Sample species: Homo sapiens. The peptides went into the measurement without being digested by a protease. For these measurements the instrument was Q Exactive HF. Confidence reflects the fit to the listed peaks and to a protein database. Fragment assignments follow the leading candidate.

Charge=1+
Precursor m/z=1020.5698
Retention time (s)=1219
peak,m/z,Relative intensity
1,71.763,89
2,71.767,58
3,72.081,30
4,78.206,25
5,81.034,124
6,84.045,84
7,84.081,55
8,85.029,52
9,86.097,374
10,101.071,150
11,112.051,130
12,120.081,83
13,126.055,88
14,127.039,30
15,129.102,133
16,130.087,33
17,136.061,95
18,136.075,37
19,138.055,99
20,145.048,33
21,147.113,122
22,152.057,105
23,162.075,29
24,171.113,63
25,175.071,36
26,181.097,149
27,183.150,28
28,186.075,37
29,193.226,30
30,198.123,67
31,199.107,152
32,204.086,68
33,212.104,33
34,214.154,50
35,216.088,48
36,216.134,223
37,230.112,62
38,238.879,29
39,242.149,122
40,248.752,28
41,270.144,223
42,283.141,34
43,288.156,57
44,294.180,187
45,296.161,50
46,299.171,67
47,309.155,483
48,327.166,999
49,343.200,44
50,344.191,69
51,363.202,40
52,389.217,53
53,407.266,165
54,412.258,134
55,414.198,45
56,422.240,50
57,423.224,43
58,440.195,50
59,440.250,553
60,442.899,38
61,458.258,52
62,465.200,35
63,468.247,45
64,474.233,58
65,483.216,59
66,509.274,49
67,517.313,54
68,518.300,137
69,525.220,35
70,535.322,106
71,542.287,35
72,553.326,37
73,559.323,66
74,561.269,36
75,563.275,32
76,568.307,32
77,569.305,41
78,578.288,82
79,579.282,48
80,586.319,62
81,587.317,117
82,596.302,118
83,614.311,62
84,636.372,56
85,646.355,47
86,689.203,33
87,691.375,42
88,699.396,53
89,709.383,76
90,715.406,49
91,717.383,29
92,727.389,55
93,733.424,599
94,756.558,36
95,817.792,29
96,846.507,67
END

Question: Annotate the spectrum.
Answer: 147.113 -> y1 +K | 294.180 -> y2 +F | 407.266 -> y3 +L | 535.322 -> y4 +Q | 636.372 -> y5 +T | 733.424 -> y6 +P | 846.507 -> y7 +L | 175.071 -> b2 +SS | 288.156 -> b3 +L | 614.311 -> b6 +PTQ | 727.389 -> b7 +L | 129.102 -> y1-H2O | 517.313 -> y4-H2O | 518.300 -> y4-NH3 | 715.406 -> y6-H2O | 468.247 -> b5-H2O | 596.302 -> b6-H2O | 709.383 -> b7-H2O | 586.319 -> a6 | 309.155 -> int PTQ-H2O | 327.166 -> int PTQ | 343.200 -> int TQL | 389.217 -> int QLF | 440.250 -> int LPTQ | 587.317 -> int PTQLF | 84.045 -> Q-NH3 immonium | 84.081 -> K-NH3 immonium | 86.097 -> L/I immonium | 101.071 -> Q immonium | 120.081 -> F immonium

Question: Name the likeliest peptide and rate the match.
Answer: SSLPTQLFK - 99%

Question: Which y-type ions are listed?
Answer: y1, y2, y3, y4, y5, y6 and y7.

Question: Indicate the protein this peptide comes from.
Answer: Insulin-like growth factor 1 (IGF1, P05019), residues 5 to 13.

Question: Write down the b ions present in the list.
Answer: b2, b3, b6 and b7.

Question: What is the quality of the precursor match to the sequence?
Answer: Computed m/z 1020.5724, giving -2.6 ppm error.